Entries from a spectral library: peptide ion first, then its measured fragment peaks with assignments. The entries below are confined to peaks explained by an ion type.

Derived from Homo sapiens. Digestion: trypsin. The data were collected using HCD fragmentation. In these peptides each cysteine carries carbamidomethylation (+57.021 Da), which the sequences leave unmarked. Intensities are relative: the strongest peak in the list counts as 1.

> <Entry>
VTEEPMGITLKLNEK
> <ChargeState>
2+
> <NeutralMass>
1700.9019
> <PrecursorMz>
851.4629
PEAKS
1501.7961;0.081 (y13)
1372.7535;0.076 (y12)
1243.7161;1.000 (y11)
1226.6868;0.093 (y11-NH3)
1225.7147;0.045 (y11-H2O)
1146.6656;0.124 (y10)
1015.6210;0.309 (y9)
958.6058;0.078 (y8)
845.5152;0.333 (y7)
842.4536;0.051 (precursor-H2O²⁺)
801.9304;0.161 (y14²⁺)
792.9271;0.030 (y14-H2O²⁺)
751.4050;0.103 (y13²⁺)
744.4658;0.105 (y6)
742.3978;0.062 (y13-H2O²⁺)
686.8833;0.096 (y12²⁺)
677.8786;0.231 (y12-H2O²⁺)
631.3804;0.169 (y5)
622.3612;0.830 (y11²⁺)
613.3538;0.081 (y11-H2O²⁺)
573.8376;0.036 (y10²⁺)
556.2641;0.029 (b5)
508.3168;0.044 (y9²⁺)
503.2863;0.140 (y4)
500.2574;0.036 (int. PMGIT)
459.2111;0.168 (b4)
441.2057;0.058 (b4-H2O)
431.2166;0.079 (a4)
399.2086;0.067 (int. PMGI)
390.2012;0.112 (y3)
360.1424;0.194 (int. TEE)
330.1677;0.137 (b3)
312.1572;0.352 (b3-H2O)
286.1239;0.059 (int. PMG)
276.1572;0.039 (y2)
259.0938;0.167 (int. EE)
258.1465;0.035 (y2-H2O)
244.0947;0.035 (int. NE)
241.0826;0.070 (int. EE-H2O)
231.0986;0.129 (int. TE)
229.1015;0.041 (int. PM)
213.0882;0.068 (int. TE-H2O)
203.1043;0.030 (int. TE-CO)
201.1247;0.210 (b2)
201.1066;0.073 (int. PM-CO)
183.1139;0.207 (b2-H2O)
173.1294;0.128 (a2)
147.1137;0.052 (y1)
129.1033;0.049 (y1-H2O)
$$$$
How sure: 0.99

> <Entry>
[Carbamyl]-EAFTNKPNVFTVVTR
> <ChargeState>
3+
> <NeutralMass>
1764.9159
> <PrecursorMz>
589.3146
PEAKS
1032.5858;0.627 (y9)
797.4472;0.153 (y14²⁺)
788.9265;0.061 (y14-NH3²⁺)
761.9249;0.160 (y13²⁺)
722.4187;0.258 (y6)
688.3912;0.125 (y12²⁺)
580.8463;0.111 (y10²⁺)
575.3513;0.290 (y5)
474.3056;0.137 (y4)
375.2349;0.124 (y3)
249.1239;0.070 (int. FT)
244.0932;0.334 (b2)
243.1460;0.098 (int. NK)
226.0824;0.078 (b2-H2O)
216.0980;0.089 (a2)
212.1027;0.063 (int. PN)
201.1240;0.256 (int. TV)
175.1192;0.150 (y1)
173.1292;0.117 (int. TV-CO)
173.0562;0.783 (b1)
158.0924;0.065 (y1-NH3)
145.0612;0.353 (a1)
120.0813;1.000 (immonium F)
102.0556;0.460 (immonium E)
$$$$
How sure: 0.99

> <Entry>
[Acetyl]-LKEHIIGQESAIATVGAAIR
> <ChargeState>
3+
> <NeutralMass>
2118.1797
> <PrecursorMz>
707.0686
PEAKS
1248.6709;0.109 (b11)
871.5328;0.259 (y9)
853.5233;0.054 (y9-H2O)
776.4668;0.131 (b6)
758.4530;0.699 (y8)
740.4343;0.055 (y8-H2O)
687.4179;0.509 (y7)
663.3754;0.070 (b5)
586.3643;0.333 (y6)
487.2981;1.000 (y5)
430.2759;0.174 (y4)
359.2397;0.033 (y3)
315.1307;0.058 (int. GQE)
288.2032;0.070 (y2)
258.1101;0.033 (int. QE)
230.1140;0.125 (int. QE-CO)
228.1344;0.368 (int. VGA)
186.0880;0.050 (int. GQ)
175.1187;0.222 (y1)
173.0924;0.033 (int. AT)
159.0764;0.148 (int. SA)
$$$$
How sure: 0.99